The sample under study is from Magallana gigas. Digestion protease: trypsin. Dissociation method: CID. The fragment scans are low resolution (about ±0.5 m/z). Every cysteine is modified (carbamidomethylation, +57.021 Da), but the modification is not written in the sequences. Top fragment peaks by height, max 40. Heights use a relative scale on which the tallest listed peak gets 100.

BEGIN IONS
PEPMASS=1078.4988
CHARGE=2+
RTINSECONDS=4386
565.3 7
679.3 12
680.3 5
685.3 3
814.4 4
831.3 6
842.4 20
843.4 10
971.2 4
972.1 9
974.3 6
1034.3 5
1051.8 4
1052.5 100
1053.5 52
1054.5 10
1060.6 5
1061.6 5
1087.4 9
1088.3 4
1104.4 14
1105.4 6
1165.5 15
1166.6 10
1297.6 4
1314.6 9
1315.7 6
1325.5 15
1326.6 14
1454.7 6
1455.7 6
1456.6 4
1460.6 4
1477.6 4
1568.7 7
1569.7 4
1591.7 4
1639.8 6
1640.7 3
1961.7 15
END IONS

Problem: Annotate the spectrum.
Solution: 565.3 [y5] | 679.3 [y6 +N] | 842.4 [y7 +Y] | 1052.5 [y9 +PI] | 1165.5 [y10 +L] | 1325.5 [y11 +C] | 1454.7 [y12 +E] | 1568.7 [y13 +N] | 1639.8 [y14 +A] | 972.1 [y17++ +SSE] | 831.3 [b8] | 1104.4 [b10 +CL] | 1314.6 [b12 +PI] | 1477.6 [b13 +Y] | 1591.7 [b14 +N] | 685.3 [b7-NH3] | 814.4 [b8-NH3] | 974.3 [b9-NH3] | 1087.4 [b10-NH3] | 1297.6 [b12-NH3] | 1460.6 [b13-NH3] | 680.3 [y6 isotope] | 843.4 [y7 isotope] | 1053.5 [y9 isotope] | 1088.3 [b10-NH3 isotope] | 1105.4 [b10 isotope] | 1166.6 [y10 isotope] | 1315.7 [b12 isotope] | 1326.6 [y11 isotope] | 1455.7 [y12 isotope] | 1569.7 [y13 isotope] | 1640.7 [y14 isotope]

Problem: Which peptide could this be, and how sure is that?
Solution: VNSSEANECLPIYNTTTSR (confident)

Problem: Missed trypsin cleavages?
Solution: No missed cleavages.

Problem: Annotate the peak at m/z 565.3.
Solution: The peak at m/z 565.3 is assigned to y5, which represents the last 5 residues (TTTSR), charge 1+.

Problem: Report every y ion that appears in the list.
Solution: y5, y6, y7, y9, y10, y11, y12, y13, y14 and y17.